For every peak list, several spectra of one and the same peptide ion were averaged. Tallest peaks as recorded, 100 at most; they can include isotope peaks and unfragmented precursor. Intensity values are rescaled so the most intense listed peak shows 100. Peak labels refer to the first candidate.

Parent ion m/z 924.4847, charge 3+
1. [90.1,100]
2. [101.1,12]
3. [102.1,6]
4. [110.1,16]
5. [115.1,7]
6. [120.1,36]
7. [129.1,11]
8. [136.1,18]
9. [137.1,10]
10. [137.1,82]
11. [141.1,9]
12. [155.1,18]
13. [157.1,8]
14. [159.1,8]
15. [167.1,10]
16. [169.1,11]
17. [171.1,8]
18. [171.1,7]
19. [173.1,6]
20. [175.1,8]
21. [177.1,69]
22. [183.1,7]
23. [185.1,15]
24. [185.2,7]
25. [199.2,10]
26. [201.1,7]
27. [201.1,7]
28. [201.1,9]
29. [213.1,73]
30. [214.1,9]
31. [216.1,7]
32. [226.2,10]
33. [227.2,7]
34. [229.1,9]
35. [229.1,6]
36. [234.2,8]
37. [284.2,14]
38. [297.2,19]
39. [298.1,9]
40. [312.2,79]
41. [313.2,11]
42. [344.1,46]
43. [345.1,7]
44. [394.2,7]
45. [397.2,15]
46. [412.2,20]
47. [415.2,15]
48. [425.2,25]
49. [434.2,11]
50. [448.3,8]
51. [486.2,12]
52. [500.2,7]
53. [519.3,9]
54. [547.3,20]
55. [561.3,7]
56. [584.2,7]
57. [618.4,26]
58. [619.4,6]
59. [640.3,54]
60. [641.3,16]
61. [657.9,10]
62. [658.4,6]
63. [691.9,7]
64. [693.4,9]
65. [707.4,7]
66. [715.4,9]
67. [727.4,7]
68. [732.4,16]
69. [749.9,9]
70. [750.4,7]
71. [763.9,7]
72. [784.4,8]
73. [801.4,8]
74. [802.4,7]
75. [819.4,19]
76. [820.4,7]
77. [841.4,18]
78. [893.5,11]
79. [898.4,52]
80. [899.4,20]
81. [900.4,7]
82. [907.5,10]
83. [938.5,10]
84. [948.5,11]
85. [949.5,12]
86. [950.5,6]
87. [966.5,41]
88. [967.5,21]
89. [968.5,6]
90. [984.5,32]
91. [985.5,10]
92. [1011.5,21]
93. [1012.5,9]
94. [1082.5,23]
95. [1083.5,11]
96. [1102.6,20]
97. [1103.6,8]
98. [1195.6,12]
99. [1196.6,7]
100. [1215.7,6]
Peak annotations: {"658.4": "b12^2", "129.1": "y1-H2O", "201.1": "y2-NH3", "226.2": "b2-NH3", "425.2": "b4-H2O", "415.2": "a4 or b8^2", "120.1": "immonium F"}
Match: K(cam)GAELANSFKPDVIIALGGGSPM(cam)DAAK
Conf.: 65%
Other contenders: KGAELANSFK(cam)PDVIIALGGGSPM(cam)DAAK [10%]
The site of the modification is ambiguous.

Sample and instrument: Material from Escherichia coli was analysed. Fragmentation = HCD. Fragment tolerance: 0.5 m/z.